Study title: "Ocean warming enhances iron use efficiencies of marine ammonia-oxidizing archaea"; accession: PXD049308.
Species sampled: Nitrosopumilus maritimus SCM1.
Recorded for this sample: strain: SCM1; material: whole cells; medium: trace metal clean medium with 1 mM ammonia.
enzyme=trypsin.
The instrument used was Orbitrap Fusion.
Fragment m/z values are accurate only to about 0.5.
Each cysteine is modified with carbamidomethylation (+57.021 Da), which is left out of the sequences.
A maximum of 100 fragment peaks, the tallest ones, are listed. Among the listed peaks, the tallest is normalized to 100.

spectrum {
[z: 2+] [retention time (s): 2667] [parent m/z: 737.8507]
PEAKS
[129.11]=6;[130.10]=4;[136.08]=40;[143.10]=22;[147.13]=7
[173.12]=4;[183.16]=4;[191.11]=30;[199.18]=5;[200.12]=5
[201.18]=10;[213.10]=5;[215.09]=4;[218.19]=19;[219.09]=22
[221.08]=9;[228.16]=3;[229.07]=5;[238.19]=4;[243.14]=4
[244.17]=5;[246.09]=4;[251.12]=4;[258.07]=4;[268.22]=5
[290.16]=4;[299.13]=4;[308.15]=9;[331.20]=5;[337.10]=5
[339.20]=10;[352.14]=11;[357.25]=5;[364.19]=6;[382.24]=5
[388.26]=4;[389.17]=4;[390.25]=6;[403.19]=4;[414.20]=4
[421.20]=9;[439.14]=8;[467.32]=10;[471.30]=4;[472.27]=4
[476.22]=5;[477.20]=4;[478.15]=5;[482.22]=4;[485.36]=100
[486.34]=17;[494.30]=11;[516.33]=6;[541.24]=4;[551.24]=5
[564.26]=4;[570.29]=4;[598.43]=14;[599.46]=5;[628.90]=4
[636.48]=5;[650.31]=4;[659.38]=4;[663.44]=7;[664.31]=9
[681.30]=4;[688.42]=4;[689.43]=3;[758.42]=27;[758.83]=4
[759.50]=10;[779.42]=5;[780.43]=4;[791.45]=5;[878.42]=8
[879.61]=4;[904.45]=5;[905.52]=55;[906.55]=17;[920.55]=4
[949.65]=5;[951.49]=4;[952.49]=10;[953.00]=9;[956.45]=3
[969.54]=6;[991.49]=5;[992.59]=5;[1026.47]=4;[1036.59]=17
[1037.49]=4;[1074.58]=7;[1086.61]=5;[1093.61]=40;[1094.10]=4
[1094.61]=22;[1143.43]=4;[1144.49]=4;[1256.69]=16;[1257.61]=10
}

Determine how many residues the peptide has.
Peptide length = 13 residues.

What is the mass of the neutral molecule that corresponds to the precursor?
The m/z less the proton mass (1.00728), all multiplied by 2, is 1473.687 Da.

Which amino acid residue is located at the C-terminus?
Residue: lysine (K).

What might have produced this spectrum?
1) SMYGMFCIPGIAK (99%)

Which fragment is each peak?
- 485.36: y5
- 905.52: y8
- 136.08: immonium Y
- 1093.61: y10
- 191.11: a2
- 758.42: y7
- 219.09: b2
- 218.19: y2
- 1036.59: y9
- 486.34: y5 M+1
- 906.55: y8 M+1
- 1256.69: y11
- 598.43: y6
- 1257.61: b11
- 467.32: y5-H2O
- 201.18: y2-NH3 or b2-H2O
- 421.20: b4-H2O
- 439.14: b4
- 147.13: y1
- 364.19: b3-H2O
- 129.11: y1-H2O
- 599.46: y6 M+1
- 331.20: y3
- 382.24: b3
- 388.26: y4
- 1037.49: y9 M+1
- 570.29: b5
- 628.90: y11^2

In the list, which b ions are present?
b2, b3, b4, b5 and b11.